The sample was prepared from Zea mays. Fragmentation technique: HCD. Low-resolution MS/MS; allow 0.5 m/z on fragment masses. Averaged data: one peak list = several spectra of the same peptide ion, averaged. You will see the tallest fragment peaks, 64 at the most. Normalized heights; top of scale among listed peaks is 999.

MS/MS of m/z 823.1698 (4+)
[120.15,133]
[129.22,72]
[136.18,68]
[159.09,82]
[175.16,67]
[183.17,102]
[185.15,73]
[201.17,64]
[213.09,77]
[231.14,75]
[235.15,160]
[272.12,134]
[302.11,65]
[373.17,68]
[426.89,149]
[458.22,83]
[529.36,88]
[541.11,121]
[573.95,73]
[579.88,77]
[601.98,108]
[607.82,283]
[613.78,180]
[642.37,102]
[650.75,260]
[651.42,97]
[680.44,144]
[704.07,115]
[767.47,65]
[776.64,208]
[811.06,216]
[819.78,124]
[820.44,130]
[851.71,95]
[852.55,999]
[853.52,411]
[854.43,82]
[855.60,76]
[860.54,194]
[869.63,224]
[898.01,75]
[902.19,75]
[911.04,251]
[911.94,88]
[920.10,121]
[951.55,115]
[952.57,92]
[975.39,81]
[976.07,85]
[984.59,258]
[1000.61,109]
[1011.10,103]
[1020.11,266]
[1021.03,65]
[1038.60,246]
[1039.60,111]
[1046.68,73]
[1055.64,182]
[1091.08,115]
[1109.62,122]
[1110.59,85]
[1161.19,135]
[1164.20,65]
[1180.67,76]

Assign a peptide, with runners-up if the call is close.
HPAM(ox)GLFLSHSGWNSVTEAAAASVPLLAWPR, 95%

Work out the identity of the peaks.
F immonium (120.15), W immonium (159.09), y(1) (175.16), b(2) (235.15), y(2) (272.12), y(7)^2 (426.89), y(3) (458.22), y(4) (529.36), b(17)^3 (613.78), y(5) (642.37), b(14)^2 or y(15)^2 (776.64), b(15)-18^2 (811.06), b(15)^2 (819.78), y(7) (852.55), y(7)+i (853.52), b(16)-18^2 (860.54), b(16)^2 (869.63), b(17)-18^2 (911.04), b(17)^2 (920.10), y(8) (951.55), b(18)-18^2 (975.39), b(18)^2 (984.59), b(19)-18^2 or y(19)-18^2 (1011.10), b(19)^2 or y(19)^2 (1020.11), y(9) (1038.60), y(9)+i (1039.60), b(20)-18^2 (1046.68), b(20)^2 (1055.64), b(21)^2 (1091.08), y(10) (1109.62), y(10)+i (1110.59), y(11) (1180.67)

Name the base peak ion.
Ion: y(7). m/z: 852.55. Corresponds to the last 7 residues (PLLAWPR), charge 1+.

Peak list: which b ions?
b2, b15, b16, b17, b18, b20 and b21.

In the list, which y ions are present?
y1, y2, y3, y4, y5, y7, y8, y9, y10 and y11.

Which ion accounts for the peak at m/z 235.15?
The ion b(2) accounts for m/z 235.15: the first 2 residues (HP), charge 1+.